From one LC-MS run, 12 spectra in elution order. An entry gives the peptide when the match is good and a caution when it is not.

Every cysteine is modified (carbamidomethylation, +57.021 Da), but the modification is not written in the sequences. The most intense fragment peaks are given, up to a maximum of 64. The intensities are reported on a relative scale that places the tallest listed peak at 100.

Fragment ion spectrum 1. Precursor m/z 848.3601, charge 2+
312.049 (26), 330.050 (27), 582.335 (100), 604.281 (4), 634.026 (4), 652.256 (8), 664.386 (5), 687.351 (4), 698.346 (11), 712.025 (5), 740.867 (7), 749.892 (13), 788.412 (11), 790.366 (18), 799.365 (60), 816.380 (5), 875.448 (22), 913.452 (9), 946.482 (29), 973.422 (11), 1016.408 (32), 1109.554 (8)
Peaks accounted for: 582.335 -> y5 | 973.422 -> y8 +SHS[+79.9663] | 652.256 -> b6 | 788.412 -> y7-H3PO4 | 875.448 -> y8-H3PO4 | 946.482 -> y9-H3PO4 | 1109.554 -> y10-H3PO4 | 698.346 -> y13-H3PO4++ | 1016.408 -> b10-H3PO4 | 799.365 -> precursor-H3PO4++
Call: SDATNYASHS[+79.9663]PPVNR
ID confidence: fairly high
Other possibilities: SDATNYAS[+79.9663]HSPPVNR - very low
These differ only in where the modification sits.
Explained intensity: 70%
From protein: AMSH-like protease (STAMBPL1, Q96FJ0)
Protein positions: 233-247
Species: Homo sapiens

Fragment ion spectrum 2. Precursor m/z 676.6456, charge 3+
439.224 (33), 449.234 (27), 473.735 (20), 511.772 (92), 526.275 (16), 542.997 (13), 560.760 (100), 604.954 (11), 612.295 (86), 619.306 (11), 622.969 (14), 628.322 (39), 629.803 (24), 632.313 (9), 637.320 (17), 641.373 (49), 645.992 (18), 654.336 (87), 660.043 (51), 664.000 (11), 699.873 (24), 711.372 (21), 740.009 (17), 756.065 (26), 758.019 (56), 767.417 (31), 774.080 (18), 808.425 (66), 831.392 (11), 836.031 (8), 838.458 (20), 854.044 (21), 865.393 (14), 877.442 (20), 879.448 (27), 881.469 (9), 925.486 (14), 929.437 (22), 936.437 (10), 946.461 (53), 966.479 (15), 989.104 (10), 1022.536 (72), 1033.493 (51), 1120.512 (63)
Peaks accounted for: 449.234 -> y5 | 612.295 -> y6 +Y | 711.372 -> y7 +V | 808.425 -> y8 +P | 526.275 -> b4 | 654.336 -> b5 +Q | 879.448 -> b7 +PQ | 966.479 -> b8 +S | 877.442 -> y9-H3PO4 | 439.224 -> y9-H3PO4++ | 637.320 -> b5-NH3
Call: FIHQQPQSSS[+79.9663]PVYGSSAK
ID confidence: fairly high
Explained intensity: 29%
From protein: Paxillin (PXN, P49023)
Protein positions: 76-93
Species: Homo sapiens

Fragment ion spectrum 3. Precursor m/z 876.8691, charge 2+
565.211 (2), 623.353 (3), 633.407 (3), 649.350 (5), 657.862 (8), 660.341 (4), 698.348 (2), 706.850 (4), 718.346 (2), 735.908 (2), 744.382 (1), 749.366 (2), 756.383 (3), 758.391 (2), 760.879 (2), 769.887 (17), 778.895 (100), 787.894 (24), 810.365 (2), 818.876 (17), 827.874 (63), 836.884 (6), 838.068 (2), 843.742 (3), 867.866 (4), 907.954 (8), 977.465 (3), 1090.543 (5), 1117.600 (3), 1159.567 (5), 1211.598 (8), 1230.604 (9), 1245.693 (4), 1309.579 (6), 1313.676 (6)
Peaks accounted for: 718.346 -> y7 | 977.465 -> y10 +TSA | 1090.543 -> y11 +L | 1159.567 -> y12-H3PO4 | 1230.604 -> y13-H3PO4 | 744.382 -> y15-H3PO4++ | 565.211 -> b5-H3PO4 | 1309.579 -> b13-H3PO4 | 827.874 -> precursor-H3PO4++ | 867.866 -> precursor-H2O++
Call: S[+79.9663]RTAS[+79.9663]LTSAASVDGNR
ID confidence: medium
Other possibilities: SRT[+79.9663]AS[+79.9663]LTSAASVDGNR - very low
These differ only in where the modification sits.
From protein: Protein NDRG2 (NDRG2, Q9UN36)
Protein positions: 328-343
Species: Homo sapiens

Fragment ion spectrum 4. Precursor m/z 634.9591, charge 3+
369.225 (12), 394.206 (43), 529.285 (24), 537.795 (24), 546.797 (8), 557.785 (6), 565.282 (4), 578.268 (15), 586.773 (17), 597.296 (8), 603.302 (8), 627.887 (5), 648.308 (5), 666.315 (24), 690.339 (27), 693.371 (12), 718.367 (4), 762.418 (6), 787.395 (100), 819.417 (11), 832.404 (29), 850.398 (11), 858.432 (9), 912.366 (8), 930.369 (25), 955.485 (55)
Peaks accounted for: 603.302 -> y5 | 690.339 -> y6 +S | 787.395 -> y7 +P | 394.206 -> y7++ | 858.432 -> y8 +A | 955.485 -> y9 +P | 597.296 -> b5 | 666.315 -> b6-H3PO4 | 850.398 -> b8-H3PO4 | 930.369 -> b8-H2O
Call: ERVPDS[+79.9663]PSPAPSLEEGR
ID confidence: medium
Other possibilities: ERVPDSPS[+79.9663]PAPSLEEGR - very low
These differ only in where the modification sits.
From protein: Dachshund homolog 1 (DACH1, Q9UI36)
Protein positions: 486-502
Species: Homo sapiens

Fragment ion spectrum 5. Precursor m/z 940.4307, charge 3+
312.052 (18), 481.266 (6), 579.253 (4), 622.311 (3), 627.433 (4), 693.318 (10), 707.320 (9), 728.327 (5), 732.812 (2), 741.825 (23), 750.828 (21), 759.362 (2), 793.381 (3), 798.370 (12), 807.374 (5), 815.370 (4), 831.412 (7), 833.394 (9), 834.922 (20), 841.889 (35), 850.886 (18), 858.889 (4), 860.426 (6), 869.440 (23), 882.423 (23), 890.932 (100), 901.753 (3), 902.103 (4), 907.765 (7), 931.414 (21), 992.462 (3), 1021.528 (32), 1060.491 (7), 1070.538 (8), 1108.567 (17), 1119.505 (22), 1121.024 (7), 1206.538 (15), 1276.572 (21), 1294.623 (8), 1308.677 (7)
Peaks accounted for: 579.253 -> y5 | 1119.505 -> y11 | 1206.538 -> y12 +S | 622.311 -> b5 | 759.362 -> b6 +H | 1060.491 -> b9 +ATE | 1276.572 -> b11 +SE | 707.320 -> b12++ +H | 750.828 -> b13++ +S | 807.374 -> b14++ +L | 850.886 -> b15++ +S | 992.462 -> b18++ +PAD | 1121.024 -> b21++ +LGS | 1021.528 -> y11-H3PO4 | 1108.567 -> y12-H3PO4 | 1308.677 -> y14-H3PO4 | 831.412 -> y17-H3PO4++ | 741.825 -> b13-H2O++ | 798.370 -> b14-H2O++ | 841.889 -> b15-H2O++ | 907.765 -> precursor-H3PO4+++
Call: LWQGHHATESEHSLSPADLGSPAS[+79.9663]PK
ID confidence: fairly high
Explained intensity: 49%
From protein: NGFI-A-binding protein 1 (NAB1, Q13506)
Protein positions: 160-185
Species: Homo sapiens

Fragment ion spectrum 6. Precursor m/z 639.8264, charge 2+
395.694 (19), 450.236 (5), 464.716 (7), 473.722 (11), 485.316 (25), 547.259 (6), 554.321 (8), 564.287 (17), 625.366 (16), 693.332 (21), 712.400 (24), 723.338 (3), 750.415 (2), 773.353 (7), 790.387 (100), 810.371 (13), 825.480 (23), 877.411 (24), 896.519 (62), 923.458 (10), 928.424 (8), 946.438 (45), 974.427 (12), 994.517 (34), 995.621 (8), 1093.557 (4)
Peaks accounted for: 485.316 -> y4 | 723.338 -> y6 +AS[+79.9663] | 810.371 -> y7 +S | 923.458 -> y8 +L | 994.517 -> y9 +A | 1093.557 -> y10 +V | 554.321 -> y5-H3PO4 | 625.366 -> y6-H3PO4 | 712.400 -> y7-H3PO4 | 825.480 -> y8-H3PO4 | 896.519 -> y9-H3PO4
Call: NAVALSAS[+79.9663]PQLK
ID confidence: high
Explained intensity: 43%
From protein: DNA topoisomerase 2-binding protein 1 (TOPBP1, Q92547)
Protein positions: 881-892
Species: Homo sapiens

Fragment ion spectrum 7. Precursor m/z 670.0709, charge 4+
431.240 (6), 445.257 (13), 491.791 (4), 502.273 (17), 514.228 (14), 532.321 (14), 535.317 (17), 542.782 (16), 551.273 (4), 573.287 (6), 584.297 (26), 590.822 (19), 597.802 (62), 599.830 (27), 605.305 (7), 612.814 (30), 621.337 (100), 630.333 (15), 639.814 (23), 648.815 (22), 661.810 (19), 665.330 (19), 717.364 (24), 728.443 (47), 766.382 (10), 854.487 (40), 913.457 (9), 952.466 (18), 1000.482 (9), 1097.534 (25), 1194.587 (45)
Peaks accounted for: 431.240 -> y3 +QQR | 502.273 -> y4 +A | 665.330 -> y5 +Y | 766.382 -> y6 +T | 913.457 -> y7 +F | 1000.482 -> y8 +S | 1097.534 -> y9 +P | 1194.587 -> y10 +P | 597.802 -> y10++ | 605.305 -> b6
Call: LGHPEALSAGTGS[+79.9663]PQPPSFTYAQQR
ID confidence: low
Other possibilities: LGHPEALS[+79.9663]AGTGSPQPPSFTYAQQR - very low; LGHPEALSAGT[+79.9663]GSPQPPSFTYAQQR - very low
These differ only in where the modification sits.
From protein: Zyxin (ZYX, Q15942)
Protein positions: 296-320
Species: Homo sapiens

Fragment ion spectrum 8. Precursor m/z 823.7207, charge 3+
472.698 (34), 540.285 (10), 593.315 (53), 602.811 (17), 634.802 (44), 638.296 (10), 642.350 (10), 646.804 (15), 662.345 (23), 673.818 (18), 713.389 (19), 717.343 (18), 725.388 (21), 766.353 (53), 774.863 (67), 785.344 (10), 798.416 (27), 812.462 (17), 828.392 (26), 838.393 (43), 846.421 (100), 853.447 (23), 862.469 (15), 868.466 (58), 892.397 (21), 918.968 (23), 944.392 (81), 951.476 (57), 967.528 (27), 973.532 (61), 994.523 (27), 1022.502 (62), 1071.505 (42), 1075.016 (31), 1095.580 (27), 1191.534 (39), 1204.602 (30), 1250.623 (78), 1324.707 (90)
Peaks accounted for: 593.315 -> y5 | 944.392 -> y8 +PSS[+79.9663] | 472.698 -> y8++ | 838.393 -> b8 | 951.476 -> b9 +L | 1022.502 -> b10 +A | 1250.623 -> b12 +LD | 846.421 -> y8-H3PO4 | 994.523 -> a10
Call: KSTGSVDYLALDFQPSS[+79.9663]PSPHR
ID confidence: fairly high
Explained intensity: 37%
From protein: GRB2-associated-binding protein 2 (GAB2, Q9UQC2)
Protein positions: 607-628
Species: Homo sapiens

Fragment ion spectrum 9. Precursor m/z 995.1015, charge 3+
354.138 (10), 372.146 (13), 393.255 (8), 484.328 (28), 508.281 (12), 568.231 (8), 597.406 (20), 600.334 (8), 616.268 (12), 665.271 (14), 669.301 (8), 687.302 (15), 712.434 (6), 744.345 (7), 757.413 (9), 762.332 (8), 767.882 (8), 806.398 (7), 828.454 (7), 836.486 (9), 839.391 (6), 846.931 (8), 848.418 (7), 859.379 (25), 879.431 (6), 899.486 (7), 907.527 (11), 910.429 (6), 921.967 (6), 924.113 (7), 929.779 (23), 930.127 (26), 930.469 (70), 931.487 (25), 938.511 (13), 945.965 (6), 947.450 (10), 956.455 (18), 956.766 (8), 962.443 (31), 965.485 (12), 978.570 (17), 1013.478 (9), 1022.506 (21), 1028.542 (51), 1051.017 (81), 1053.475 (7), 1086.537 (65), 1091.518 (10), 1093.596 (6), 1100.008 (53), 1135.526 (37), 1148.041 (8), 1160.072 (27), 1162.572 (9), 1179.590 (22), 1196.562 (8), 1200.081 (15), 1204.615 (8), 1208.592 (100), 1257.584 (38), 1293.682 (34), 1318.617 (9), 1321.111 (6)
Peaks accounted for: 393.255 -> y3 +VFK | 508.281 -> y4 +D | 836.486 -> y7 +SLK | 907.527 -> y8 +A | 978.570 -> y9 +A | 1093.596 -> y10 +D | 846.931 -> y15++ | 1100.008 -> y20++ | 1135.526 -> y21++ +A | 1257.584 -> y23++ +PF | 1204.615 -> y11-NH3 | 921.967 -> y17-H2O++ | 965.485 -> y18-H3PO4++ | 1022.506 -> y19-H3PO4++ | 1051.017 -> y20-H3PO4++ | 1086.537 -> y21-H3PO4++ | 1160.072 -> y22-H3PO4++ | 1208.592 -> y23-H3PO4++ | 372.146 -> b5-H3PO4 | 616.268 -> b7-H3PO4 | 687.302 -> b8-H3PO4 | 744.345 -> b9-H3PO4 | 962.443 -> precursor-H3PO4+++
Call: TGSGS[+79.9663]PFAGNS[+79.9663]PAREGEQDAASLKDVFK
ID confidence: low
Other possibilities: TGS[+79.9663]GSPFAGNS[+79.9663]PAREGEQDAASLKDVFK - very low; T[+79.9663]GSGSPFAGNS[+79.9663]PAREGEQDAASLKDVFK - very low
These differ only in where the modification sits.
From protein: Zinc finger CCCH domain-containing protein 4 (ZC3H4, Q9UPT8)
Protein positions: 1265-1292
Species: Homo sapiens

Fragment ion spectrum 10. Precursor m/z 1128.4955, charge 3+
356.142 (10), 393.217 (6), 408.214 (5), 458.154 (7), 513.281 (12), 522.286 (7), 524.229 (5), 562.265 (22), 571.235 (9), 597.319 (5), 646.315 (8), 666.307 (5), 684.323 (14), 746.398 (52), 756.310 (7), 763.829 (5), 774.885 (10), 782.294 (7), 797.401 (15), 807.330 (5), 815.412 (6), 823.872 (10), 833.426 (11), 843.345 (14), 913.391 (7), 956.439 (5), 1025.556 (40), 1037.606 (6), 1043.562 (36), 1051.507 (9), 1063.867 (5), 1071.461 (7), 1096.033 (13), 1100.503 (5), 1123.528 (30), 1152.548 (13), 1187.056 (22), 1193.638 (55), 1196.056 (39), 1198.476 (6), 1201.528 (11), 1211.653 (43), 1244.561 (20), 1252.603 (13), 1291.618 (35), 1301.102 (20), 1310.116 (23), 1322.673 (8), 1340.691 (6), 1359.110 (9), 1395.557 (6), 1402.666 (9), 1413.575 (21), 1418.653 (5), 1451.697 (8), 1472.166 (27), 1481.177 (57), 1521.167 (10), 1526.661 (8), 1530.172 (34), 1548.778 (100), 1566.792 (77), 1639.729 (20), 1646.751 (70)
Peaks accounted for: 393.217 -> y3 +AFR | 746.398 -> y6 +PQQ | 913.391 -> y7 +S[+79.9663] | 1123.528 -> y9 +PL | 562.265 -> y9++ | 1291.618 -> y11 +PA | 646.315 -> y11++ | 1646.751 -> y14 +PEE | 823.872 -> y14++ | 1100.503 -> y19++ | 1201.528 -> y21++ +SD | 1359.110 -> y24++ +DLS | 782.294 -> b7 | 815.412 -> y7-H3PO4 | 408.214 -> y7-H3PO4++ | 1025.556 -> y9-H3PO4 | 513.281 -> y9-H3PO4++ | 1193.638 -> y11-H3PO4 | 597.319 -> y11-H3PO4++ | 1322.673 -> y12-H3PO4 | 1402.666 -> y12-H2O | 1548.778 -> y14-H3PO4 | 774.885 -> y14-H3PO4++ | 1051.507 -> y19-H3PO4++ | 1152.548 -> y21-H3PO4++ | 1196.056 -> y22-H3PO4++ | 1252.603 -> y23-H3PO4++ | 1310.116 -> y24-H3PO4++ | 1530.172 -> y28-H3PO4++ | 684.323 -> b7-H3PO4 | 797.401 -> b8-H3PO4 | 1526.661 -> b15-H3PO4 | 763.829 -> b15-H3PO4++ | 1639.729 -> b16-H3PO4 | 1187.056 -> b23-H3PO4++ | 356.142 -> PEE internal | 524.229 -> PEEPA internal
Call: LLGS[+79.9663]SEDLSSDSESHLPEEPAPLS[+79.9663]PQQAFR
ID confidence: low
Other possibilities: LLGSS[+79.9663]EDLSSDSESHLPEEPAPLS[+79.9663]PQQAFR - very low
These differ only in where the modification sits.
From protein: TBC1 domain family member 1 (TBC1D1, Q86TI0)
Protein positions: 562-591
Species: Homo sapiens

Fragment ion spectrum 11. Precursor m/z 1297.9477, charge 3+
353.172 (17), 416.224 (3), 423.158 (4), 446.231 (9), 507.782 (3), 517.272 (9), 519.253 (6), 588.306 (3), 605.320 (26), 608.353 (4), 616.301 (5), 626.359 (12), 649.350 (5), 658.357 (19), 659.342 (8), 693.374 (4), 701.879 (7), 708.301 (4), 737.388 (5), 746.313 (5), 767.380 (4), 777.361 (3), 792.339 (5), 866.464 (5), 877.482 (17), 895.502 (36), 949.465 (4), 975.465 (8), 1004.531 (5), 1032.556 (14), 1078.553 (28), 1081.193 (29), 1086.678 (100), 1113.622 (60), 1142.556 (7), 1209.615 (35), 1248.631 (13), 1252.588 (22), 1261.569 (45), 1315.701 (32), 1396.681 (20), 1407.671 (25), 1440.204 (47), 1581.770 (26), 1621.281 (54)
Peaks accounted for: 416.224 -> y4 | 626.359 -> y6 +PI | 895.502 -> y9 +PAT | 1032.556 -> y10 +H | 1315.701 -> y13 +PSV | 658.357 -> y13++ | 701.879 -> y14++ +S | 737.388 -> y15++ +A | 608.353 -> y6-H2O | 877.482 -> y9-H2O | 507.782 -> y10-H2O++ | 1113.622 -> y11-H2O | 649.350 -> y13-H2O++ | 693.374 -> y14-NH3++ | 1248.631 -> y24-NH3++ | 1621.281 -> y30-NH3++ | 746.313 -> PPWSYD internal
Call: QIQPS[+79.9663]PPWSYDQSYQYLGSIASPSVHPATPISPGR
ID confidence: very low
Other possibilities: QIQPSPPWSYDQSYQY[+79.9663]LGSIASPSVHPATPISPGR - very low; QIQPSPPWSY[+79.9663]DQSYQYLGSIASPSVHPATPISPGR - very low
These differ only in where the modification sits.

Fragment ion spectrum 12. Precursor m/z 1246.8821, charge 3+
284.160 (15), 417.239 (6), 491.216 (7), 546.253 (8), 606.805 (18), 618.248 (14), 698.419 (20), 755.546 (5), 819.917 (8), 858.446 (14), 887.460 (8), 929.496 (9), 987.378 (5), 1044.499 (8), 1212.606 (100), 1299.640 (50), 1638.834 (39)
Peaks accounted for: 417.239 -> y3 +ELR | 698.419 -> y6 +PLA | 858.446 -> y7 +C | 929.496 -> y8 +A | 1044.499 -> y9 +D | 1212.606 -> y11 +PA | 606.805 -> y11++ | 1299.640 -> y12 +S | 1638.834 -> y15 +PEL | 819.917 -> y15++ | 284.160 -> b3 +[+42.0106]-AAV | 546.253 -> b5 +FD | 887.460 -> b8 +LDL | 491.216 -> FDLD internal
Call: [+42.0106]-AAVFDLDLETEEGS[+79.9663]EGEGEPELSPADACPLAELR
ID confidence: low
Other possibilities: [+42.0106]-AAVFDLDLET[+79.9663]EEGSEGEGEPELSPADACPLAELR - very low
These differ only in where the modification sits.
From protein: Ribosomal protein S6 kinase beta-2 (RPS6KB2, Q9UBS0)
Protein positions: 2-35
Species: Homo sapiens

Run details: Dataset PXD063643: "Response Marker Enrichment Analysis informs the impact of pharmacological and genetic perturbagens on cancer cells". Material from Homo sapiens was analysed. Protein digestion was performed with trypsin. Measurements were performed with Q Exactive as the instrument.